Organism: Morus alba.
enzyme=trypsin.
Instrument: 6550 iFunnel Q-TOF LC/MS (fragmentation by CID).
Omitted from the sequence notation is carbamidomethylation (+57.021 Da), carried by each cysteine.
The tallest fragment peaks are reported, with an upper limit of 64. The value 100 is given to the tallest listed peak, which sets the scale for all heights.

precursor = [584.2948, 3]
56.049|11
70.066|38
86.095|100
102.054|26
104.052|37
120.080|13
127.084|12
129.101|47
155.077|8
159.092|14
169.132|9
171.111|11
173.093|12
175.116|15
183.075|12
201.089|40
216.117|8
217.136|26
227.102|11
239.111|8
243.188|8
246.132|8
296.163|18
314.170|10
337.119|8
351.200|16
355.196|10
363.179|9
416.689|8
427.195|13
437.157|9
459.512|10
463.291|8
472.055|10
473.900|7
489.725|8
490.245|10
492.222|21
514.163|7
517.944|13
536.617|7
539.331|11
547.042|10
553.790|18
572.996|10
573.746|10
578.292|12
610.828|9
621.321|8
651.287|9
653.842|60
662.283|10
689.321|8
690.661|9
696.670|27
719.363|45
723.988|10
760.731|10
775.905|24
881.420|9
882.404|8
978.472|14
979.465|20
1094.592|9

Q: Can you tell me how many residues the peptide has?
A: 15 amino acid residues.

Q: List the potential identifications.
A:
1. EALMSLKPELFEGMR [0.90]

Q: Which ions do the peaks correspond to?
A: 70.066 imm. P, 86.095 imm. L/I, 102.054 a1, 104.052 imm. M, 120.080 imm. F, 173.093 a2, 175.116 y1, 183.075 b2-H2O, 201.089 b2, 227.102 int(PE), 296.163 b3-H2O, 314.170 b3, 355.196 int(KPE), 363.179 y3, 427.195 b4-H2O, 492.222 y4, 553.790 y9^2, 578.292 precursor-H2O^3, 621.321 b11-H2O^2, 653.842 y11^2, 719.363 y12^2, 775.905 y13^2, 881.420 y7, 978.472 y8, 1094.592 b10-H2O

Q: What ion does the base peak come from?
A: m/z 86.095 is identified as imm. L/I, representing the immonium ion of leucine or isoleucine.